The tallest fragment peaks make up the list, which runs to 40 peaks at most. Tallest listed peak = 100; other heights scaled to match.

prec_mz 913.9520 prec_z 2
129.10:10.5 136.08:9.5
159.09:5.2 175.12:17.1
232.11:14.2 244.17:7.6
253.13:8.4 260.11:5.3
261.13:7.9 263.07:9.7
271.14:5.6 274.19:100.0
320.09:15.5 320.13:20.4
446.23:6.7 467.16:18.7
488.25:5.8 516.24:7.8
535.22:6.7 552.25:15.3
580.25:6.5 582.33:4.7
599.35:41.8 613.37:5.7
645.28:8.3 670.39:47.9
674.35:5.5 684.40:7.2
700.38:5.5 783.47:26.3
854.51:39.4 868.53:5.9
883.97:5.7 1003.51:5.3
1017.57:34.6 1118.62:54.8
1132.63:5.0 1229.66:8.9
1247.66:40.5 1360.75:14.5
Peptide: FGDM[+15.9949]LETYAIAPIDVR
Assignment confidence: 0.99
PTMs: oxidation on M4 | Chemical formula: C82H127N19O26S | Monoisotopic mass: 1825.8920 Da | Precursor error: -1.4 ppm | Share of listed intensity explained: 80% | Cleavages seen: 11 of 15 | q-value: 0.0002 | Protein: NTR domain-containing protein (DPMN_172131, A0A9D4E2J1) | Protein's organism: Dreissena polymorpha | Order not shown by the fragments: F1-D3, P12-D14
Annotated peaks: [(136.08, "immonium Y"), (175.12, "y(1)"), (261.13, "internal M[+15.9949]L"), (263.07, "internal DM[+15.9949]"), (274.19, "y(2)"), (320.13, "b(3)"), (467.16, "b(4)"), (516.24, "b(5)-CH4SO"), (552.25, "a(5)"), (580.25, "b(5)"), (582.33, "y(5)-NH3"), (599.35, "y(5)"), (645.28, "b(6)-CH4SO"), (670.39, "y(6)"), (783.47, "y(7)"), (854.51, "y(8)"), (1017.57, "y(9)"), (1118.62, "y(10)"), (1229.66, "y(11)-H2O"), (1247.66, "y(11)"), (1360.75, "y(12)")]

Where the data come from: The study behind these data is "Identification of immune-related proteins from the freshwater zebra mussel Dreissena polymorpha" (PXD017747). The origin of the sample is Dreissena polymorpha. Proteolysis was carried out with trypsin. Acquisition was done on Q Exactive HF.